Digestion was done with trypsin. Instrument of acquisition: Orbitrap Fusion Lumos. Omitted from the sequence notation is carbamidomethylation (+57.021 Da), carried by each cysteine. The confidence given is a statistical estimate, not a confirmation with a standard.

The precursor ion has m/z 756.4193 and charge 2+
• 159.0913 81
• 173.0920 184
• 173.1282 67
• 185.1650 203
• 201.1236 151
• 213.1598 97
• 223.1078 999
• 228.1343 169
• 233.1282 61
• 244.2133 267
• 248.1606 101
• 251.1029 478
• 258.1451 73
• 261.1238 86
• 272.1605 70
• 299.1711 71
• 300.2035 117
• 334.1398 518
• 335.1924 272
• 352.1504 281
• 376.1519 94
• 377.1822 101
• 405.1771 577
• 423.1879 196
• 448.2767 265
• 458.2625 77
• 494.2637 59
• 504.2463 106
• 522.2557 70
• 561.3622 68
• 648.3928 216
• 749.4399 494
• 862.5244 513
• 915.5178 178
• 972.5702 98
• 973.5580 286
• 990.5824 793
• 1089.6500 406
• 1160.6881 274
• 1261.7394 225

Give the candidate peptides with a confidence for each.
SYTAVQLTSILSTK
Confidence: high, 99%

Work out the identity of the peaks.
{"y(2)": 248.1606, "y(3)": 335.1924, "y(4)": 448.2767, "y(5)": 561.3622, "y(6)": 648.3928, "y(7)": 749.4399, "y(8)": 862.5244, "y(9)": 990.5824, "y(10)": 1089.6500, "y(11)": 1160.6881, "y(12)": 1261.7394, "b(2)": 251.1029, "b(3)": 352.1504, "b(4)": 423.1879, "b(5)": 522.2557, "y(9)-18": 972.5702, "y(9)-17": 973.5580, "b(3)-18": 334.1398, "b(4)-18": 405.1771, "b(5)-18": 504.2463, "a(2)": 223.1078, "a(5)": 494.2637, "int. TA": 173.0920, "int. SI-28": 173.1282, "int. SI": 201.1236, "int. VQ": 228.1343, "int. TAV": 272.1605, "int. AVQ": 299.1711}

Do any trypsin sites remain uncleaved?
It has none.

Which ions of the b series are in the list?
b2, b3, b4 and b5.

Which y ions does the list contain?
y2, y3, y4, y5, y6, y7, y8, y9, y10, y11 and y12.

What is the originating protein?
Protein transport protein SEC23 (EHI_175480, A0A8U0WPJ2), residues 178 to 191.